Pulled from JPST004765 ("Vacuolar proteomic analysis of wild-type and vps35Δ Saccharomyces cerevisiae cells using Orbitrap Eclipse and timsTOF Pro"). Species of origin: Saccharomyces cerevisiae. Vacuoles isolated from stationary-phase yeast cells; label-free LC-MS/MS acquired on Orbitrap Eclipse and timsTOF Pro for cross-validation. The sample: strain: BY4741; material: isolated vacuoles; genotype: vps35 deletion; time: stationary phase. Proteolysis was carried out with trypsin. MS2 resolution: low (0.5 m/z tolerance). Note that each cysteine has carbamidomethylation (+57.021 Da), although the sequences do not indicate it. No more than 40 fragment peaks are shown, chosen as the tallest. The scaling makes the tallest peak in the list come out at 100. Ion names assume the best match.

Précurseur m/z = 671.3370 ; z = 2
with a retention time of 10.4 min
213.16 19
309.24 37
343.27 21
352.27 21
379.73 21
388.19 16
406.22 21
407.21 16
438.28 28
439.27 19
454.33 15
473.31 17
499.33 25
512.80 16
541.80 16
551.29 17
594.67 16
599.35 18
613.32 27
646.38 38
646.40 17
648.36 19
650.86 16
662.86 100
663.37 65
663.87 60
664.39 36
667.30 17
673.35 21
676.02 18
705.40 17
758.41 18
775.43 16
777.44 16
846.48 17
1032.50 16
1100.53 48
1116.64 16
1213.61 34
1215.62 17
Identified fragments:
y3+: 438.28
y8+: 1100.53
y9+: 1213.61
b4+: 499.33
b5+: 646.38
b6+: 775.43
b6++: 388.19
y8-H2O++: 541.80
b3-H2O+: 352.27
b6-NH3+: 758.41
Rank 1: KLQEFEEYQK (almost certain, 99%)
Modified residues: none
Explained intensity: 26%
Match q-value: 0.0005
Protein: Mannosyl-oligosaccharide glucosidase (CWH41, P53008)
Residues: 30-39
Precursor neutral mass: 1340.659 Da